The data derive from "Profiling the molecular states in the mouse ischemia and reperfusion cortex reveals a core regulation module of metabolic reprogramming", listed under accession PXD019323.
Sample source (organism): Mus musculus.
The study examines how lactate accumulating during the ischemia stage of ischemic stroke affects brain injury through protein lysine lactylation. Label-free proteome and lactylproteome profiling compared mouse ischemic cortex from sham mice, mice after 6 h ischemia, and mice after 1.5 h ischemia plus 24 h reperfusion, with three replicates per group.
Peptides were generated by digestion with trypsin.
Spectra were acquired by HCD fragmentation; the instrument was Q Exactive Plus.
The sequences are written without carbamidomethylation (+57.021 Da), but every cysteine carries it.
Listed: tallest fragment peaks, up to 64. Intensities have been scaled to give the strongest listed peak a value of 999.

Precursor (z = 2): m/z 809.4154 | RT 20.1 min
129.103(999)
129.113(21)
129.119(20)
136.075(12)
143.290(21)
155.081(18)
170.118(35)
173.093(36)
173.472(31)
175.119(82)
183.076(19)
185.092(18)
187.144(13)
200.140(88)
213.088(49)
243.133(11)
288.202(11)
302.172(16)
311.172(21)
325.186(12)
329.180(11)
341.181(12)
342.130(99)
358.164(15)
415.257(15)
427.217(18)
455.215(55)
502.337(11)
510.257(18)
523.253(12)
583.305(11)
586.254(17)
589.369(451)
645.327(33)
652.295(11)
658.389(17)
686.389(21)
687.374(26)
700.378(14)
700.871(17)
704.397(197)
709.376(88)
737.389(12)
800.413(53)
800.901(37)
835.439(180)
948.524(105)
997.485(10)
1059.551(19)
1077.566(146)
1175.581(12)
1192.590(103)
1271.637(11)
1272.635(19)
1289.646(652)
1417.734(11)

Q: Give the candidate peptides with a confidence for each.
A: EAKPDELMDSK[+86.0368]LR
ID confidence: 0.90

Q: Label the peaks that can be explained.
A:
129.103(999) [none]
129.113(21) [Imm-R]
129.119(20) [none]
136.075(12) [none]
143.290(21) [none]
155.081(18) [none]
170.118(35) [none]
173.093(36) [a2]
173.472(31) [none]
175.119(82) [y1]
183.076(19) [b2-H2O]
185.092(18) [internal PD-CO]
187.144(13) [none]
200.140(88) [internal AK]
213.088(49) [internal PD]
243.133(11) [internal EL]
288.202(11) [y2]
302.172(16) [internal SK[+86.0368]]
311.172(21) [b3-H2O]
325.186(12) [none]
329.180(11) [b3]
341.181(12) [internal KPD]
342.130(99) [internal PDE]
358.164(15) [internal DEL]
415.257(15) [internal SK[+86.0368]L]
427.217(18) [none]
455.215(55) [internal PDEL]
502.337(11) [y3]
510.257(18) [none]
523.253(12) [b5-H2O]
583.305(11) [none]
586.254(17) [internal PDELM]
589.369(451) [y4]
645.327(33) [y10++]
652.295(11) [b6-H2O]
658.389(17) [none]
686.389(21) [y5-H2O]
687.374(26) [y5-NH3]
700.378(14) [none]
700.871(17) [none]
704.397(197) [y5]
709.376(88) [y11++]
737.389(12) [none]
800.413(53) [parent-H2O++]
800.901(37) [parent-NH3++]
835.439(180) [y6]
948.524(105) [y7]
997.485(10) [none]
1059.551(19) [y8-H2O]
1077.566(146) [y8]
1175.581(12) [none]
1192.590(103) [y9]
1271.637(11) [y10-H2O]
1272.635(19) [none]
1289.646(652) [y10]
1417.734(11) [y11]

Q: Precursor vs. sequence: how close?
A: The error is +5.1 ppm relative to the theoretical m/z of 809.4113.

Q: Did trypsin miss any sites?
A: Zero.